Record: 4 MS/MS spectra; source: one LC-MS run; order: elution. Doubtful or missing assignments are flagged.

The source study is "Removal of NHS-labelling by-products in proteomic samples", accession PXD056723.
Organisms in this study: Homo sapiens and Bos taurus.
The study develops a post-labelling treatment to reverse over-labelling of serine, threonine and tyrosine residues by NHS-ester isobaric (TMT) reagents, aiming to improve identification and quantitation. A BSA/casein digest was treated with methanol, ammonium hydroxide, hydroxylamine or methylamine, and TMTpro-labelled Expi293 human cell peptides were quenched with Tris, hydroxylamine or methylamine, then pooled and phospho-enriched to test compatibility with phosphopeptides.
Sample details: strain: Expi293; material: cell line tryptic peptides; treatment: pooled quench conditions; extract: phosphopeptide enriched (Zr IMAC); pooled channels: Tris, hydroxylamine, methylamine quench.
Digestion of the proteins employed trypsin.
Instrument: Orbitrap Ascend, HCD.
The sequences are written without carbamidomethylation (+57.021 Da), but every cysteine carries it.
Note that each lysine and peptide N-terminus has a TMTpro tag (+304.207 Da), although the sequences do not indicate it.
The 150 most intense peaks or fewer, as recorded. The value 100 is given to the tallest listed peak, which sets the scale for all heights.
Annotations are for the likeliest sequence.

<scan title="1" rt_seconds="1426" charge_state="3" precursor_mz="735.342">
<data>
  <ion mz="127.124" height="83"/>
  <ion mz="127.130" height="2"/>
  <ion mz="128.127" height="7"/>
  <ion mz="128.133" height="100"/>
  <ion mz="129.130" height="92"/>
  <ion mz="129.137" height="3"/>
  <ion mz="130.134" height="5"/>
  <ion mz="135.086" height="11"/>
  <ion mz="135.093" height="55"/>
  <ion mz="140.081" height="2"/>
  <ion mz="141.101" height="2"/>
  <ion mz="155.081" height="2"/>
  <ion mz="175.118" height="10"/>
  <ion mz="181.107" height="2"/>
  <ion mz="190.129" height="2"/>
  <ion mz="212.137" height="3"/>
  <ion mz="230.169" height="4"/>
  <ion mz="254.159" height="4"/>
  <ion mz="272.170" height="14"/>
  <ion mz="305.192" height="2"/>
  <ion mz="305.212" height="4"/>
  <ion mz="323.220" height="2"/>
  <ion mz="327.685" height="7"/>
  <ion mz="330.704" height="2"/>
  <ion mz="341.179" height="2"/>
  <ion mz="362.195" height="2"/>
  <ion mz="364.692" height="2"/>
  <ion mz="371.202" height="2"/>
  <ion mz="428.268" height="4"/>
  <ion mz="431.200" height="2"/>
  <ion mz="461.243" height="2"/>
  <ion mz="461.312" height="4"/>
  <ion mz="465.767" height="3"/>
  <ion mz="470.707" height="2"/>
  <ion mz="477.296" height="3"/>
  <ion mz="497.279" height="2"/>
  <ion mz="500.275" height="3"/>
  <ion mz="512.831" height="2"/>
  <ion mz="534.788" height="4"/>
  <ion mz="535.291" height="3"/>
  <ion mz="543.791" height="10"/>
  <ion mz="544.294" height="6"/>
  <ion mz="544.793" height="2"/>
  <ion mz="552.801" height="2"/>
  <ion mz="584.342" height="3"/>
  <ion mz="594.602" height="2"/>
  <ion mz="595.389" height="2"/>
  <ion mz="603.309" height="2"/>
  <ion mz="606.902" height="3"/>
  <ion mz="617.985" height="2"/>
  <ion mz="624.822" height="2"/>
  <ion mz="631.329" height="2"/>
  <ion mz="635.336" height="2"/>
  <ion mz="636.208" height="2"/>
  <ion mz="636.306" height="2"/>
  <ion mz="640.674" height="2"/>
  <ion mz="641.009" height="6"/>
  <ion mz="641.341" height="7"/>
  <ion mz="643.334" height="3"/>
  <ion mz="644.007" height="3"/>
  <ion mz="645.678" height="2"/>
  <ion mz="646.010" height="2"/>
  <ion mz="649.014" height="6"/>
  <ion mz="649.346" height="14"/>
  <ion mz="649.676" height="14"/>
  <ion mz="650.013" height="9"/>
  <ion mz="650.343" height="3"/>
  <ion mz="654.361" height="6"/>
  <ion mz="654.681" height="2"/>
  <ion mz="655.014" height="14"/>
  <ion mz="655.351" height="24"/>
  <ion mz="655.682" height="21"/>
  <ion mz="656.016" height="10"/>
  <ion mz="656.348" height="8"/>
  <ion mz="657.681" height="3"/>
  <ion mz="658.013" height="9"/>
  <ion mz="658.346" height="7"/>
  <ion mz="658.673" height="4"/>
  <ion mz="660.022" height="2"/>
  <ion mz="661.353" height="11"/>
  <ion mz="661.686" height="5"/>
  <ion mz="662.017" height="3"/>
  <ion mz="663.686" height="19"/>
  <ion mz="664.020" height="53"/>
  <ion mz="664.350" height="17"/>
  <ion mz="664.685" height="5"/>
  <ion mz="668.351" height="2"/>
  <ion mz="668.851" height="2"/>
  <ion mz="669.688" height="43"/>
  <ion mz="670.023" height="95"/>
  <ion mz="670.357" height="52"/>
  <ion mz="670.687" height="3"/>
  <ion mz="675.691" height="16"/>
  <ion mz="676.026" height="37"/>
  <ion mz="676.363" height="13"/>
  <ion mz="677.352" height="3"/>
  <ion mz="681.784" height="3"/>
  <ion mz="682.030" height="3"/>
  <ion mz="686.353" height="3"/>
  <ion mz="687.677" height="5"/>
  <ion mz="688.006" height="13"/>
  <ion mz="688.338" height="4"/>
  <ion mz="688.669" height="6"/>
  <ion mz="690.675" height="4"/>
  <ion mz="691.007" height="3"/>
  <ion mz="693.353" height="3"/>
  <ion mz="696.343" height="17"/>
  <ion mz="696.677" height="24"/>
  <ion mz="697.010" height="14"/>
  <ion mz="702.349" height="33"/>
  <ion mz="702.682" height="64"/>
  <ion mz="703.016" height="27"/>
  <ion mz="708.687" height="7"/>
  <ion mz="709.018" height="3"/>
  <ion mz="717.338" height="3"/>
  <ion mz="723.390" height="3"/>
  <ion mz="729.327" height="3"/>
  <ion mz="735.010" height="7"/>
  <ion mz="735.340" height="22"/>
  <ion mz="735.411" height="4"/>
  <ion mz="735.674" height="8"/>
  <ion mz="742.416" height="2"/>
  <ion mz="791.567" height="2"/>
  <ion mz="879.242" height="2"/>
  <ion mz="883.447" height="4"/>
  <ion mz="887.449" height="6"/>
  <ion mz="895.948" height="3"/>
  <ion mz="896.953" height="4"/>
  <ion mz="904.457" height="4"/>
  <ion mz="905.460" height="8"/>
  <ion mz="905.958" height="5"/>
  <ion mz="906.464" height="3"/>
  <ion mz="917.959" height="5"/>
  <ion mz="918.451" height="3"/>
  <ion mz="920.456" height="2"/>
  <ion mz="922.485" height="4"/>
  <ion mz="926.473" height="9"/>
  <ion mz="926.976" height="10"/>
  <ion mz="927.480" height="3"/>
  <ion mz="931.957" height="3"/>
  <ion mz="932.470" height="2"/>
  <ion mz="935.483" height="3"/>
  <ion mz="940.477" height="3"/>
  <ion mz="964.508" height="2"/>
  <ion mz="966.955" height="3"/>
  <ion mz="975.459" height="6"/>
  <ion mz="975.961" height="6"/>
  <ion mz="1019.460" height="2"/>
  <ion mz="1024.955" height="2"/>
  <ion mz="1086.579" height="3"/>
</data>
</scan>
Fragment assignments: reporter at 128.133, reporter at 129.130, reporter at 127.124, precursor-H3PO4+++ M+1 at 702.682, precursor-H3PO4+++ at 702.349, precursor-H3PO4+++ M+2 at 703.016, precursor+++ M+1 at 735.340, y2 at 272.170, y1 at 175.118, b8-H3PO4++ at 543.791, precursor+++ M+2 at 735.674, reporter at 128.127, precursor+++ at 735.010, y5++ at 327.685, b8-H3PO4++ M+1 at 544.294, y5 at 654.361, reporter at 130.134, cleaved tag at 305.212, y2-H2O at 254.159, b1 at 461.312, y3 at 428.268, b6++ at 465.767, y6-H3PO4 at 723.390, reporter at 129.137, precursor-NH3+++ at 729.327, b7-H2O++ at 500.275, b8-H3PO4 at 1086.579, b8-H3PO4++ M+2 at 544.793, y8 at 1019.460, y6-H3PO4++ at 362.195, y8-H3PO4++ at 461.243, reporter at 127.130
Peptide call: RPAEATSS[+79.9663]PTS[+79.9663]PERPR with an M+1 precursor - uncertain, 50% or RPAEATS[+79.9663]SPTS[+79.9663]PERPR with an M+1 precursor - outside chance, 30%

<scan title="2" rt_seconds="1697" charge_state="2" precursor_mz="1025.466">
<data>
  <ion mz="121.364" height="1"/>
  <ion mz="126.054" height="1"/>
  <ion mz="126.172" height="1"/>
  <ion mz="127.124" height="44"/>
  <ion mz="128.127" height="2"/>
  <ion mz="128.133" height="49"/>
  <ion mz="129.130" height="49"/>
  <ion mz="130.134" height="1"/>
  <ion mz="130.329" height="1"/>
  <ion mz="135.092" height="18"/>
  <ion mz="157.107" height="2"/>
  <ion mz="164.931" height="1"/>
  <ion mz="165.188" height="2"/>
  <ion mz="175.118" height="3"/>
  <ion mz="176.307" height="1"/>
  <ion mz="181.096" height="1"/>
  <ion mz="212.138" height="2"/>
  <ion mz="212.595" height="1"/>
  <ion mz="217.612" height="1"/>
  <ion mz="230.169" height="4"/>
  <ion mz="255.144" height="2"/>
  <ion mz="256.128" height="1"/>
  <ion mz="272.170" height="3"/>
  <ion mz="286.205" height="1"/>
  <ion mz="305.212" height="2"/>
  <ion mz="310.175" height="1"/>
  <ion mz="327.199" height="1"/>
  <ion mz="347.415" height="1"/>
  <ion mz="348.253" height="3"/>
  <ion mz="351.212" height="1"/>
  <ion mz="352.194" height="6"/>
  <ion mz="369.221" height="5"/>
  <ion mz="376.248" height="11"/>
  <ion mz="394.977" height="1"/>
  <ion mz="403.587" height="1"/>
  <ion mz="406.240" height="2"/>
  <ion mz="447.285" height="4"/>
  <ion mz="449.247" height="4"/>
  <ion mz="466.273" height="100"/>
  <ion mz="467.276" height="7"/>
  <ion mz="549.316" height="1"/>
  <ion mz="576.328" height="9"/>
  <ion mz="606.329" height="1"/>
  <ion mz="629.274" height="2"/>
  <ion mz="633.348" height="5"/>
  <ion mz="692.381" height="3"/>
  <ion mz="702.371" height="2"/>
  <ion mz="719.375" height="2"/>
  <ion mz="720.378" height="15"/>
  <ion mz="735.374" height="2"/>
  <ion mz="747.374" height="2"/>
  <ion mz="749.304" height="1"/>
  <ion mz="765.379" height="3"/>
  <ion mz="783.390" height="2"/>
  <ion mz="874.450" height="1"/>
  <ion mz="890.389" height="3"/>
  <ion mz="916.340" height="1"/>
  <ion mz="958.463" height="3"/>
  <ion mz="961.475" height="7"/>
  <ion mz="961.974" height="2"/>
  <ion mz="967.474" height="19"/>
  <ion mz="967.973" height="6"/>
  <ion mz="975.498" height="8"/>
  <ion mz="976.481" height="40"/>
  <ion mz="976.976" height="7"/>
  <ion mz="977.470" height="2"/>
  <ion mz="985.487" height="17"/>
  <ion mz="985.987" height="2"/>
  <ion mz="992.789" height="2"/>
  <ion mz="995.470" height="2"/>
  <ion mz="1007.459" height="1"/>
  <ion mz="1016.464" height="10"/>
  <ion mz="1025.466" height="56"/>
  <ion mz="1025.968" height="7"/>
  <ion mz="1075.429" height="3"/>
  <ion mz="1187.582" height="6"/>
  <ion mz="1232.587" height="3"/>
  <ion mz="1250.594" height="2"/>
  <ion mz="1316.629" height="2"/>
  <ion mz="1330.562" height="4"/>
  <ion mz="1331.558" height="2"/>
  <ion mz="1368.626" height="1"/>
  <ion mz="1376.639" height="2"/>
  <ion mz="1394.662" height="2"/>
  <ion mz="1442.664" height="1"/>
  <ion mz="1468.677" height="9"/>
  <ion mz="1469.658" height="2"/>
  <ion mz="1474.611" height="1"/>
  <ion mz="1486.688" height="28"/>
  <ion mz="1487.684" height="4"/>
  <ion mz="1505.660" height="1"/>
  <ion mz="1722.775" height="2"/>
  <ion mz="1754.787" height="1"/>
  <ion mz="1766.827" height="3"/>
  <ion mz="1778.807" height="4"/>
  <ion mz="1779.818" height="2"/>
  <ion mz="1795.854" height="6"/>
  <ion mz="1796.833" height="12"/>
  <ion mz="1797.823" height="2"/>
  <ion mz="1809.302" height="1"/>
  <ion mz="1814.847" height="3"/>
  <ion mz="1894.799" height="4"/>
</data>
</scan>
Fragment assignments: y4 at 466.273, precursor++ at 1025.466, reporter at 128.133, reporter at 129.130, reporter at 127.124, precursor-H3PO4++ at 976.481, b13-H3PO4 at 1486.688, b5 at 720.378, b1 at 376.248, precursor-H2O++ at 1016.464, b3 at 576.328, b8 at 975.498, precursor-H3PO4++ M+1 at 976.976, y4 M+1 at 467.276, precursor++ M+1 at 1025.968, b10 at 1187.582, y3-NH3 at 352.194, y3 at 369.221, b4 at 633.348, y12 at 1330.562, b13-H3PO4 M+1 at 1487.684, y4-NH3 at 449.247, b2 at 447.285, y2 at 272.170, y1 at 175.118, a1 at 348.253, y7-H3PO4 at 765.379, y9 at 1075.429, a5 at 692.381, y12-H3PO4 at 1232.587, y14-H3PO4 at 1376.639, cleaved tag at 305.212, b11 at 1316.629, reporter at 128.127, b5-H2O at 702.371, precursor-H3PO4++ M+2 at 977.470, y1-H2O at 157.107, y12 M+1 at 1331.558, y5-H2O at 629.274, y2-NH3 at 255.144, y14 at 1474.611, y5-H3PO4 at 549.316, y3-H2O at 351.212, y15-H3PO4 at 1505.660, b7 at 874.450, reporter at 130.134, int(PGT) at 256.128
Peptide call: AAEGSPGTPDEST[+79.9663]PPPR - probable, 95%
Calculated monoisotopic mass: 2048.9377 Da; Share of listed intensity explained: 75%; Source protein: LRP chaperone MESD (MESD, Q14696); Protein's organism: Homo sapiens

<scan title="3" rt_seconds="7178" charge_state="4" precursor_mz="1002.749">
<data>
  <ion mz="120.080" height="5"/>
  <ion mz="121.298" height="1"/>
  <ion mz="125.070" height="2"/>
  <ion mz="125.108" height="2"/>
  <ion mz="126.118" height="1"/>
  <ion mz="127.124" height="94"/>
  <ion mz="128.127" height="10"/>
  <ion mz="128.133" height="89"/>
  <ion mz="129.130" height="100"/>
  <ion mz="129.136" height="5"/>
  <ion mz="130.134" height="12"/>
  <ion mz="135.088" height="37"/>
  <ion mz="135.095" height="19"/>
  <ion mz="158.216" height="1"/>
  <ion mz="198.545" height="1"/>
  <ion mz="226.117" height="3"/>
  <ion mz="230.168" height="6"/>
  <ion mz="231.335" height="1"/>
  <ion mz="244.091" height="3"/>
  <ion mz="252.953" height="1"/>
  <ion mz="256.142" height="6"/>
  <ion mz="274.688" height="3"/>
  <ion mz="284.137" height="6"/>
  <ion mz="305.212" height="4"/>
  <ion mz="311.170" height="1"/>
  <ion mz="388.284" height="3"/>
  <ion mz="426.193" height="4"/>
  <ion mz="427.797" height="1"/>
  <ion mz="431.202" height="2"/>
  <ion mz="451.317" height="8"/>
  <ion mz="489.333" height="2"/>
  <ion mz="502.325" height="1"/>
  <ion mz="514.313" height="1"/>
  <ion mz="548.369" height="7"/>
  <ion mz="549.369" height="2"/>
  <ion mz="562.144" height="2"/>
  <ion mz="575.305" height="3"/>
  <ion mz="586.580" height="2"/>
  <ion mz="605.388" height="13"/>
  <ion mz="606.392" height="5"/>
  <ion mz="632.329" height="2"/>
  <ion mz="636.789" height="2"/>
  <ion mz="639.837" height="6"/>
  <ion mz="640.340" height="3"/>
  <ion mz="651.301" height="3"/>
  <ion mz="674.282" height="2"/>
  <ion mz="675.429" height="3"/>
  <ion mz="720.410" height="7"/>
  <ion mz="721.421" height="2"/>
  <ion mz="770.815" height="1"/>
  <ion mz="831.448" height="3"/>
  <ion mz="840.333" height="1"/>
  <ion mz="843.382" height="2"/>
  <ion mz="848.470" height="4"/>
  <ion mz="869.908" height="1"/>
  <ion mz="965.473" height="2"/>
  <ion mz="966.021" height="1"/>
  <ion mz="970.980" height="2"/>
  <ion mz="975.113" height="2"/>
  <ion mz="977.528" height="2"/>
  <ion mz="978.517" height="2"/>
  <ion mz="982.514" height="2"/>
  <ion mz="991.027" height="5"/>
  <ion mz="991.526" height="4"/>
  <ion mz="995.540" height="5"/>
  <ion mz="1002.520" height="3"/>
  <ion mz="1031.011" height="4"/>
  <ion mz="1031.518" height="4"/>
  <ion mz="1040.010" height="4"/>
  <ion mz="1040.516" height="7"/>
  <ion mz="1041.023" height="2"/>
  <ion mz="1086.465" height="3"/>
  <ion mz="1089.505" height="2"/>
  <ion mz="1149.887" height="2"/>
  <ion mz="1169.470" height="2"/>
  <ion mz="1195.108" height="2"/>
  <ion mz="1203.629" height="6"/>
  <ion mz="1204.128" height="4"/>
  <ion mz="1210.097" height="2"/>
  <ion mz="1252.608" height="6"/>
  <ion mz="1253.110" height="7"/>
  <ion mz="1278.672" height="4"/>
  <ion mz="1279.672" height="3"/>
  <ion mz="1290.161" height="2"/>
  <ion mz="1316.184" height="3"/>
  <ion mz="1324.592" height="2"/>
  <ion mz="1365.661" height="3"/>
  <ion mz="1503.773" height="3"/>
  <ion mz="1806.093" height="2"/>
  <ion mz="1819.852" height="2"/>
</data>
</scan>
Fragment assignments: reporter at 129.130, reporter at 127.124, reporter at 128.133, y3 at 605.388, reporter at 130.134, reporter at 128.127, y1 at 451.317, y4 at 720.410, b15++ M+1 at 1040.516, b19++ M+1 at 1253.110, y2 at 548.369, b19++ at 1252.608, int(PW-CO) at 256.142, int(PW) at 284.137, y8++ at 639.837, b19-H3PO4++ at 1203.629, b15-H3PO4++ at 991.027, y3 M+1 at 606.392, y6 at 995.540, reporter at 129.136, imm. F at 120.080, y8 at 1278.672, b15-H2O++ M+1 at 1031.518, cleaved tag at 305.212, b15-H2O++ at 1031.011, int(PNVD) at 426.193, b15++ at 1040.010, y5 at 848.470, b19-H3PO4++ M+1 at 1204.128, b15-H3PO4++ M+1 at 991.526, y8 M+1 at 1279.672, int(PQ) at 226.117, y2++ at 274.688, y5-NH3 at 831.448, b21-H3PO4++ at 1316.184, int(PNVDPQ) at 651.301, b8 at 1086.465, y8++ M+1 at 640.340, y10 at 1503.773, int(QD) at 244.091, b3-H3PO4 at 575.305, b18++ at 1195.108, b15++ M+2 at 1041.023, int(PWFQD) at 674.282, y6-NH3 at 978.517, y17++ at 1290.161, y2 M+1 at 549.369, y6-H2O at 977.528, b4-H3PO4 at 632.329, b5 at 843.382, int(PWF) at 431.202, reporter at 126.118, int(PNV) at 311.170
Peptide call: SNS[+79.9663]GLGGEVSGVMSKPNVDPQPWFQDGPK with an M+1 precursor - favoured, 70% or S[+79.9663]NSGLGGEVSGVMSKPNVDPQPWFQDGPK with an M+1 precursor - outside chance, 25%
Source protein: LIM domain-containing protein 1 (LIMD1, Q9UGP4); Protein's organism: Homo sapiens

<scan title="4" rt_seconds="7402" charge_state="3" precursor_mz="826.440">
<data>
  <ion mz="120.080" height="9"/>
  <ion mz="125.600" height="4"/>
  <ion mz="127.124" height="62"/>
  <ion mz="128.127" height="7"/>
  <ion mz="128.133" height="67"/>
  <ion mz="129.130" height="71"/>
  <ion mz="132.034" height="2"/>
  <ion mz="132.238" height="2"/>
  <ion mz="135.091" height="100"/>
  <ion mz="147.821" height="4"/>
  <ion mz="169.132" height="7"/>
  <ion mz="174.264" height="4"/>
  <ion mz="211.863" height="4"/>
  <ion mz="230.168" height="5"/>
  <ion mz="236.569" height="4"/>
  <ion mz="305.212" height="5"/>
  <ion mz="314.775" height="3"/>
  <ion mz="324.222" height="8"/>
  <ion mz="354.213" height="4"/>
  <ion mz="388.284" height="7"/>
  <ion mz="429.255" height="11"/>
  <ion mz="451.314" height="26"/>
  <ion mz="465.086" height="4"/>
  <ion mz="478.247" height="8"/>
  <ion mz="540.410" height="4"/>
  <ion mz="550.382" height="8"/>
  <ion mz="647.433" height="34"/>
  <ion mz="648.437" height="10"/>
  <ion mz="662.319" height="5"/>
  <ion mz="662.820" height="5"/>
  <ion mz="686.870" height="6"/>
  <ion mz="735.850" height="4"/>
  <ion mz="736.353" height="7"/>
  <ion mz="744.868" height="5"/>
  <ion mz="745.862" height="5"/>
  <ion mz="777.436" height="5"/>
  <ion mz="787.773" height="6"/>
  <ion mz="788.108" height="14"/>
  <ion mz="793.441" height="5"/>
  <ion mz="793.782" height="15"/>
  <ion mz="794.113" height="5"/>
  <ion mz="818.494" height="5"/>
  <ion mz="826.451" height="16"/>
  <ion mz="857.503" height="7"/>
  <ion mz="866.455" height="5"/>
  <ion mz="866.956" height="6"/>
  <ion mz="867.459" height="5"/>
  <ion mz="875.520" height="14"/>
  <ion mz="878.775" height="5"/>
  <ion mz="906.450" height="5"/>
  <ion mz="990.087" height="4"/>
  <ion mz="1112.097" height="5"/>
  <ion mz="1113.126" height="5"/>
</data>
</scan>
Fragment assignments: reporter at 129.130, reporter at 128.133, reporter at 127.124, y3 at 647.433, y1 at 451.314, precursor-H3PO4+++ M+1 at 793.782, y6 at 875.520, b5-H3PO4++ at 429.255, y3 M+1 at 648.437, imm. F at 120.080, y2 at 550.382, y3++ at 324.222, b5++ at 478.247, b5-H3PO4 at 857.503, reporter at 128.127, b10-NH3++ at 736.353, b14-H3PO4++ M+1 at 866.956, b9-H2O++ at 662.319, cleaved tag at 305.212, precursor-H3PO4+++ at 793.441, b14-H3PO4++ M+2 at 867.459, precursor-H3PO4+++ M+2 at 794.113, b10++ at 744.868, y5 at 818.494, b9-H2O++ M+1 at 662.820, b14-H3PO4++ at 866.455, b14-H2O++ at 906.450, b10-H2O++ at 735.850
Peptide call: RLS[+79.9663]VDGPMTFLGGNPVK with an M+1 precursor - probable, 85%
Calculated monoisotopic mass: 2475.3206 Da; Share of listed intensity explained: 65%